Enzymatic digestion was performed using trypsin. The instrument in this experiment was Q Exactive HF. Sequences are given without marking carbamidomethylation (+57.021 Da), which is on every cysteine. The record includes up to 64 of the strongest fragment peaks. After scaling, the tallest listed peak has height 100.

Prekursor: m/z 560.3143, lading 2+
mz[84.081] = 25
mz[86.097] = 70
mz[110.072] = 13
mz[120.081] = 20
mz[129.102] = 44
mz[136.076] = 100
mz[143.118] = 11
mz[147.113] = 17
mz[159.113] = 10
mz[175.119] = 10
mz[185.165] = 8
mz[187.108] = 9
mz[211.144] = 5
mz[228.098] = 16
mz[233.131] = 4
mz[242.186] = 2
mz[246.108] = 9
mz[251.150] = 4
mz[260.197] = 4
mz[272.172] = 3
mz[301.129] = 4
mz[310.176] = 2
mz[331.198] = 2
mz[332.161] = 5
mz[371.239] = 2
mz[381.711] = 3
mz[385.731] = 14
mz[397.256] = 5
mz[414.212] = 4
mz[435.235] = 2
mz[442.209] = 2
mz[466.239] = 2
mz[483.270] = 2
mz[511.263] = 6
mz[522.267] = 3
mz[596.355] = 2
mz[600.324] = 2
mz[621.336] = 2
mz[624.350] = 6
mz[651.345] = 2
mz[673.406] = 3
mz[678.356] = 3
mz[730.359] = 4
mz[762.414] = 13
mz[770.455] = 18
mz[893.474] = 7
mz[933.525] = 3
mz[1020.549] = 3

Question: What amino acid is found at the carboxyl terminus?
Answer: Lysine, K.

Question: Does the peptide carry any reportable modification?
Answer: None.

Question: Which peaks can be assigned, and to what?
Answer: 147.113 [y1] | 260.197 [y2] | 397.256 [y3] | 673.406 [y5] | 770.455 [y6] | 385.731 [y6^2+] | 933.525 [y7] | 1020.549 [y8] | 187.108 [b2] | 129.102 [y1-H2O] | 242.186 [y2-H2O] | 332.161 [b3-H2O] | 159.113 [a2] | 211.144 [int. PI] | 251.150 [int. HI] | 301.129 [int. YH] | 414.212 [int. IYH] | 511.263 [int. PIYH] | 624.350 [int. PIYHI] | 84.081 [imm. K-NH3] | 86.097 [imm. L/I] | 110.072 [imm. H] | 136.076 [imm. Y]

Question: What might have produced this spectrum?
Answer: VSYPIYHIK (prob. 99%)

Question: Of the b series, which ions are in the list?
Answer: b2.